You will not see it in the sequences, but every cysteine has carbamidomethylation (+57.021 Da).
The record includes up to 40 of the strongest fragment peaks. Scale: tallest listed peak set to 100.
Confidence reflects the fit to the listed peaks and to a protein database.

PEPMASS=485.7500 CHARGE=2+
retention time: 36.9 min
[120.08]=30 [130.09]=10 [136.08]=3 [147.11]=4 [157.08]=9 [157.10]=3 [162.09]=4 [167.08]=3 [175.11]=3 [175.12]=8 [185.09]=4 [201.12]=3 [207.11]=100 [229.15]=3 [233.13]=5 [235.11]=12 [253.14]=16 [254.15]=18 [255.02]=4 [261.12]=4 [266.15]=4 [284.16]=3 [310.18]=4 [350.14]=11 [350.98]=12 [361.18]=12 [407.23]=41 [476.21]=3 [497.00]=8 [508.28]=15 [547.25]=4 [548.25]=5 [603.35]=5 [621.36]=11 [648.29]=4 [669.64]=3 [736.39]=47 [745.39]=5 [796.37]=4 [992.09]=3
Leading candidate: SFDLTPYK, 99%
PTMs: none; Error: +4.8 ppm; Matched intensity: 67%; Cleavages seen: 6 of 7; Protein match: Zinc finger protein 384 (ZNF384, Q8TF68); Residues: 545-552; Organism: Homo sapiens; Observed mass: 969.485 Da
Peak labels:
ion	m/z
imm(F)	120.08
y1-NH3	130.09
imm(Y)	136.08
y1	147.11
a2	207.11
internal PY-CO	233.13
b2	235.11
internal PY	261.12
y2	310.18
b3	350.14
y3	407.23
y4	508.28
y5-H2O	603.35
y5	621.36
y6	736.39

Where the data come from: The specimen is from Homo sapiens. The data were collected using HCD fragmentation.